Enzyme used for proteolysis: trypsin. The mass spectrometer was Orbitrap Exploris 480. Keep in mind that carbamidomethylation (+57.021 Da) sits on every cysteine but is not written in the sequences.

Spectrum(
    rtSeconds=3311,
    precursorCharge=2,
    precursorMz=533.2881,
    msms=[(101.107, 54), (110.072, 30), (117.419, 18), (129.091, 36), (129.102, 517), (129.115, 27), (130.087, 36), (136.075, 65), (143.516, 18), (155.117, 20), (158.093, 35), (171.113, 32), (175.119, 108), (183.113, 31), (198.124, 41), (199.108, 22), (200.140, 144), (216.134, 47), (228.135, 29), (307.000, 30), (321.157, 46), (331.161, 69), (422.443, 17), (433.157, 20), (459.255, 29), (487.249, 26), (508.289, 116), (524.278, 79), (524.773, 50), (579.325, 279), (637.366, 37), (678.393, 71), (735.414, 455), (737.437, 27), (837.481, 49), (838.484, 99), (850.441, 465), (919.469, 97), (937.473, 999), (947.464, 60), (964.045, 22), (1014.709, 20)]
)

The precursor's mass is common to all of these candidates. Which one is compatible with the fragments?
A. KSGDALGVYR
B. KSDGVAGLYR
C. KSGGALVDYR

Answer: B

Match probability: 0.99
Assigned peaks: 937.473 is y9; 850.441 is y8; 735.414 is y7; 579.325 is y5; 508.289 is y4; 175.119 is y1; 919.469 is y9-18; 524.278 is prec-18^2; 678.393 is y6; 331.161 is b3; 136.075 is immonium Y; 101.107 is a1; 524.773 is prec-17^2; 216.134 is b2; 321.157 is y2-17; 198.124 is b2-18; 158.093 is y1-17; 171.113 is VA internal; 459.255 is a5; 228.135 is GVA internal; 129.115 is immonium R; 487.249 is b5; 199.108 is b2-17